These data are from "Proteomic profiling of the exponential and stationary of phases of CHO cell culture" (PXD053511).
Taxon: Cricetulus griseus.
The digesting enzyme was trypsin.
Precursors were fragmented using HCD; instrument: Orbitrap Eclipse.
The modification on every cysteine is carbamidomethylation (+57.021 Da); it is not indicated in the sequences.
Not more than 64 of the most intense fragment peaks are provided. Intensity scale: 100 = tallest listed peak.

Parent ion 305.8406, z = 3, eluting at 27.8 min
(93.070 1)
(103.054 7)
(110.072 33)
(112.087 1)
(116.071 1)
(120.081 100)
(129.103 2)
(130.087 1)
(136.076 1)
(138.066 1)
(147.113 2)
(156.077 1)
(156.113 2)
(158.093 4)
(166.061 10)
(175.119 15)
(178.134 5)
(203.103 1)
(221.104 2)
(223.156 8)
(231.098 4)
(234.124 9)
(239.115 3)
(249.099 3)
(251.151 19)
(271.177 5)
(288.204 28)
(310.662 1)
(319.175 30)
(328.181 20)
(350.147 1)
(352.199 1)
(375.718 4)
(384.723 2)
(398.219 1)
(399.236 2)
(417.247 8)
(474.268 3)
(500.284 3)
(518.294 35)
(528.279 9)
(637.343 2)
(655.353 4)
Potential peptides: {"FLHTEIR": 0.99}
Modifications: none
Molecular formula: C42H66N12O11
Calculated monoisotopic mass: 914.4974 Da
Cleavages seen: 6 of 6
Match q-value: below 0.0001
Precursor neutral mass: 914.500 Da
Order not shown by the fragments: none
Matched peaks: imm(F) 120.081, y4 518.294, imm(H) 110.072, y5-H2O²⁺ 319.175, y2 288.204, y5²⁺ 328.181, int. LH 251.151, y1 175.119, int. LH-CO 223.156, y3 417.247, y2-NH3 271.177, y5 655.353, y6-H2O²⁺ 375.718, int. TE 231.098, y1-NH3 158.093, y4-H2O 500.284, int. HT 239.115, y3-H2O 399.236, int. HT-H2O 221.104, y5-H2O 637.343, y6²⁺ 384.723, int. TE-CO 203.103, imm(R-NH3) 112.087, b3 398.219, int. LHT 352.199